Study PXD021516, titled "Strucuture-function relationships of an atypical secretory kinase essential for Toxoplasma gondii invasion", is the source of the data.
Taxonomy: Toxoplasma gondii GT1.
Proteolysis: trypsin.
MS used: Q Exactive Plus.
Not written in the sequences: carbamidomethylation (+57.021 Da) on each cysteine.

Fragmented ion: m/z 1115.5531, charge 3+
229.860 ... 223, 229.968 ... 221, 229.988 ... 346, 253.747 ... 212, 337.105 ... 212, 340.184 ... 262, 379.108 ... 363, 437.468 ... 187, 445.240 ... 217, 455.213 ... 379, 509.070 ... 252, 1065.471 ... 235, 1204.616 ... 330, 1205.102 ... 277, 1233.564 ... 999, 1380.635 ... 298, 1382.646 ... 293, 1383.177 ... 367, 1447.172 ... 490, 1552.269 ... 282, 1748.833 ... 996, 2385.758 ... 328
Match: AGLPLEDLEFVQFHPTGIFPAGCLITEGCR
Reliability: tentative
Close rivals: n/a
Peak labels:
| m/z | ion |
|---|---|
| 340.184 | internal-PLE |
| 455.213 | internal-PLED |
| 1065.471 | y9 |
| 1233.564 | y11 |
| 1380.635 | y12 |
| 1382.646 | y24++ |
| 1447.172 | y25++ |
| 1552.269 | y27++ |
| 1748.833 | y16 |